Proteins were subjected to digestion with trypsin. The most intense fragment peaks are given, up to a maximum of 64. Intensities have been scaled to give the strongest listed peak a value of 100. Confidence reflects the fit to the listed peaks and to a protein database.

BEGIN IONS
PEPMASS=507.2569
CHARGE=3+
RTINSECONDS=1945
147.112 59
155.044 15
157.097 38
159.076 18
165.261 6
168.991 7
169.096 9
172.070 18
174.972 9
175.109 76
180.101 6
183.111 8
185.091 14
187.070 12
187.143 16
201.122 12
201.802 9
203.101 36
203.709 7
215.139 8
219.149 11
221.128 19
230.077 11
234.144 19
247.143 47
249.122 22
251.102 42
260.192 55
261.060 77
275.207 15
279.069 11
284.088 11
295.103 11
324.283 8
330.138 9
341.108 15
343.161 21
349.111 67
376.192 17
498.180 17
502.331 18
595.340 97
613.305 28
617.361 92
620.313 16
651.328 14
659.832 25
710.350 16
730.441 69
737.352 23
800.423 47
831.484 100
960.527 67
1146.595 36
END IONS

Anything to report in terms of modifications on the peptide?
No, there is none to report.

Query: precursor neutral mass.
First m/z − 1.00728, then × 3: 1518.749 Da.

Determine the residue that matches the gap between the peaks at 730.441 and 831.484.
A residue mass of 101.048, that of threonine (T), matches the observed gap of 101.043.

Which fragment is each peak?
y1+ = 147.112, y2+ = 275.207, y4+ = 502.331, y5+ = 617.361, y6+ = 730.441, y7+ = 831.484, y8+ = 960.527, y10+ = 1146.595, b2+ = 203.101, b2-H2O+ = 185.091, a2+ = 175.109, TGNG internal = 330.138, LDN internal = 343.161

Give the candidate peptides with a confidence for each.
TTGNGEETLDNLKK
How sure: 99%

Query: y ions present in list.
y1, y2, y4, y5, y6, y7, y8 and y10.

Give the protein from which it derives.
Protein ESSENTIAL FOR POTEXVIRUS ACCUMULATION 1 (EXA1, Q9FMM3), residues 71 to 84 (shared; other genes: 4).

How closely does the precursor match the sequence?
The calculated m/z comes out at 507.2581, for an error of -2.4 ppm.